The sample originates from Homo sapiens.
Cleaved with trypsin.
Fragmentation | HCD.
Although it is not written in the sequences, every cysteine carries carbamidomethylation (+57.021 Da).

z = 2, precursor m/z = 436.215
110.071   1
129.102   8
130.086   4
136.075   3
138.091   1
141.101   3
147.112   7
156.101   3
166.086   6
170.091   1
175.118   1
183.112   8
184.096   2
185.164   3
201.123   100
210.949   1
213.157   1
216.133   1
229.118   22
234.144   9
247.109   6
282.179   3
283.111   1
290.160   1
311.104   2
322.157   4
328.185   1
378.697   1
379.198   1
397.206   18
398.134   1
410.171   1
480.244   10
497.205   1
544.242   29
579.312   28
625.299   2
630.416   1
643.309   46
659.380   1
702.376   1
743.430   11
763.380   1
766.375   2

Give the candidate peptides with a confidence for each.
1. DLVM(ox)YSK [very strong]

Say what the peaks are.
  129.102 y1-H2O
  130.086 y1-NH3
  136.075 imm. Y
  147.112 y1
  185.164 int(LV-CO)
  201.123 a2
  213.157 int(LV)
  216.133 y2-H2O
  229.118 b2
  234.144 y2
  247.109 int(VM(ox))
  283.111 int(M(ox)Y-CO)
  290.160 y5-CH4SO^2
  311.104 int(M(ox)Y)
  322.157 y5^2
  328.185 b3
  378.697 y6^2
  379.198 y3-H2O
  397.206 y3
  398.134 int(M(ox)YS)
  410.171 int(VM(ox)Y)
  480.244 y4-CH4SO
  497.205 int(VM(ox)YS)
  544.242 y4
  579.312 y5-CH4SO
  625.299 y5-H2O
  643.309 y5

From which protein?
M-phase inducer phosphatase 2 (CDC25B, P30305), residues 308 to 314.

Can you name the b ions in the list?
b2 and b3.

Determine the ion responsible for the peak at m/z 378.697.
Ion: y6^2. m/z: 378.697. Corresponds to the last 6 residues (LVMYSK), charge 2+.

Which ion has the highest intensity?
The peak at m/z 201.123 belongs to a2, i.e. the first 2 residues (DL), charge 1+, minus CO.